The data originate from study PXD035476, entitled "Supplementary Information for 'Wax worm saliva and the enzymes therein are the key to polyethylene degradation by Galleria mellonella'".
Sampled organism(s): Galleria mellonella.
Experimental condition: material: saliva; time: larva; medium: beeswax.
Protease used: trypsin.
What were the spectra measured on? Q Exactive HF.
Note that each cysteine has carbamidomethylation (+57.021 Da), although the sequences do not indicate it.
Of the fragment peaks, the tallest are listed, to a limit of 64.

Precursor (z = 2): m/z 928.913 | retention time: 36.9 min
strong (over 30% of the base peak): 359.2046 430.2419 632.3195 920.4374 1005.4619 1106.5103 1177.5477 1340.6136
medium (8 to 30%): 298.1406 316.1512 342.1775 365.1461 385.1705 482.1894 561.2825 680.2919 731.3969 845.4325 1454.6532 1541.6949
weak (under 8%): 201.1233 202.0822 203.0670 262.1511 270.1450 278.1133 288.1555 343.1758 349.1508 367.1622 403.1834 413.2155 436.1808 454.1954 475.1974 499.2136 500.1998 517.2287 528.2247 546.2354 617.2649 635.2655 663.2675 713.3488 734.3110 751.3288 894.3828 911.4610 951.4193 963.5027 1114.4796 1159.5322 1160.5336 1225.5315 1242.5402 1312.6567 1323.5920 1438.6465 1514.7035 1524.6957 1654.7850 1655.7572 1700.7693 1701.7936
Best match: DSLSNYATCNVAMAPSR (prob. 90%)
PTMs: only the fixed ones; Protein match: Transferrin (LOC113509694, Q6UQ29); Protein positions: 587-603; Neutral mass: 1855.811 Da; Residues whose order the peaks leave open: D1-S2, N10-V11, S16-R17
Peak annotations:
- 201.12: internal SL
- 202.08: internal SN
- 203.07: b_2
- 262.15: y_2
- 278.11: internal NY
- 288.16: a_3
- 298.14: b_3-18
- 316.15: b_3
- 342.18: y_3-17
- 349.15: internal NYA
- 359.20: y_3
- 365.15: internal SNY
- 385.17: b_4-18
- 403.18: b_4
- 413.22: y_4-17
- 430.24: y_4
- 436.18: internal SNYA
- 475.20: internal TCNV
- 499.21: b_5-18
- 500.20: b_5-17
- 517.23: b_5
- 561.28: y_5
- 632.32: y_6
- 663.27: b_6-17
- 680.29: b_6
- 751.33: b_7
- 845.43: y_8
- 1005.46: y_9
- 1106.51: y_10
- 1159.53: y_11-18
- 1160.53: y_11-18 M+1
- 1177.55: y_11
- 1323.59: y_12-17
- 1340.61: y_12
- 1454.65: y_13
- 1541.69: y_14
- 1654.79: y_15
Probable co-eluting peptide: RGEAMWYGYQQLQAR, 2+, precursor 928.95. Ions: b_3 343.18, b_8 951.42, y_8 963.50, b_9 1114.48, b_10 1242.54